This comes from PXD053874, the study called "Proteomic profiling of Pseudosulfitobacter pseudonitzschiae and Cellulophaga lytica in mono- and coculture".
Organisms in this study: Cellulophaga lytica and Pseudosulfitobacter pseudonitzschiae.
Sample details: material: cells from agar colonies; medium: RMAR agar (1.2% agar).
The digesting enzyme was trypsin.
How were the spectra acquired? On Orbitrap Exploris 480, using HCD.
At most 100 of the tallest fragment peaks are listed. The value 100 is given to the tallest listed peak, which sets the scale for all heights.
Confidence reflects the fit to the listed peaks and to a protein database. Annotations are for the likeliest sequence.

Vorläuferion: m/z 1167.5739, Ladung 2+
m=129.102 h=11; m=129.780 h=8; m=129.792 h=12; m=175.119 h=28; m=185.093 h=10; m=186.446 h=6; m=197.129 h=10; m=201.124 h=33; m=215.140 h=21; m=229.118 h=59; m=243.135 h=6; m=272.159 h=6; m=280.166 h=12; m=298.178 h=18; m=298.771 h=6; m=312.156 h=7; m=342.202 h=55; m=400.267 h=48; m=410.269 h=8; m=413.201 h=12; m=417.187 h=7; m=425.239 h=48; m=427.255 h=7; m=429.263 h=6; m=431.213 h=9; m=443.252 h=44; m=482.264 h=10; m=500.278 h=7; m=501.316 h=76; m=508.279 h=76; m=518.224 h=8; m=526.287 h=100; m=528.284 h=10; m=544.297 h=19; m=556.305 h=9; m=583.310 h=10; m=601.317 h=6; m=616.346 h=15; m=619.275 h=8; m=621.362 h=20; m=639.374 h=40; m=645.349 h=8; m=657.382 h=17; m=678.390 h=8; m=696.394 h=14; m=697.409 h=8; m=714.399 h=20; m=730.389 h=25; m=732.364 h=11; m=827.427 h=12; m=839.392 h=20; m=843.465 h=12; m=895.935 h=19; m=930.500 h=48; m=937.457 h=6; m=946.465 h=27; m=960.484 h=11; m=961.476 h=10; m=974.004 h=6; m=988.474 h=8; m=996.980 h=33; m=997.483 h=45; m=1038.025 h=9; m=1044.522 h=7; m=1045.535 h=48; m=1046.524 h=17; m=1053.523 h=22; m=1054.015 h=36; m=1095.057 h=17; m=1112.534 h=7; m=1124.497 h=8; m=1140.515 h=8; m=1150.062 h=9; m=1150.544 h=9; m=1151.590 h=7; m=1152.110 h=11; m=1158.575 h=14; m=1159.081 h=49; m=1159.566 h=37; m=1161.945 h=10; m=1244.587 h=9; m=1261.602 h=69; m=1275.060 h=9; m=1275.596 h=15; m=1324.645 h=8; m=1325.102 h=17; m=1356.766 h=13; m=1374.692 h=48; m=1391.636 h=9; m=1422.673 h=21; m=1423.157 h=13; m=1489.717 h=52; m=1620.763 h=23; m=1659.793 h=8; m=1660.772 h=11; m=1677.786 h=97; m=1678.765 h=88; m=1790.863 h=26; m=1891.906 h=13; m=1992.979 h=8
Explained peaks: [(175.12, "y1 +R"), (400.27, "y3 +PK"), (501.32, "y4 +T"), (616.35, "y5 +D"), (730.39, "y6 +N"), (843.47, "y7 +L"), (930.50, "y8 +S"), (1045.54, "y9 +D"), (1261.60, "y11 +TD"), (1374.69, "y12 +L"), (1489.72, "y13 +D"), (1620.76, "y14 +M"), (1677.79, "y15 +G"), (839.39, "y15²⁺"), (1790.86, "y16 +L"), (895.94, "y16²⁺"), (1891.91, "y17 +T"), (946.47, "y17²⁺"), (1992.98, "y18 +T"), (996.98, "y18²⁺"), (1053.52, "y19²⁺ +L"), (229.12, "b2 +DI"), (342.20, "b3 +L"), (443.25, "b4 +T"), (544.30, "b5 +T"), (657.38, "b6 +L"), (714.40, "b7 +G"), (960.48, "b9 +MD"), (1244.59, "y11-NH3"), (1660.77, "y15-NH3"), (937.46, "y17-H2O²⁺"), (988.47, "y18-NH3²⁺"), (1044.52, "y19-H2O²⁺"), (425.24, "b4-H2O"), (526.29, "b5-H2O"), (639.37, "b6-H2O"), (696.39, "b7-H2O"), (827.43, "b8-H2O"), (201.12, "a2"), (1158.58, "prec-H2O²⁺"), (1159.08, "prec-NH3²⁺"), (197.13, "internal LT-H2O"), (215.14, "internal LT"), (272.16, "internal TLG"), (997.48, "y18²⁺ isotope")]
Shortlist:
- DILTTLGMDLTDDSLNDTPKR | probable
Formula: C97H164N26O38S
Theoretical neutral mass: 2333.1421 Da
Precursor error: -3.8 ppm
Explained intensity: 65%
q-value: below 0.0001
Organism: Cellulophaga lytica
Neutral mass: 2333.133 Da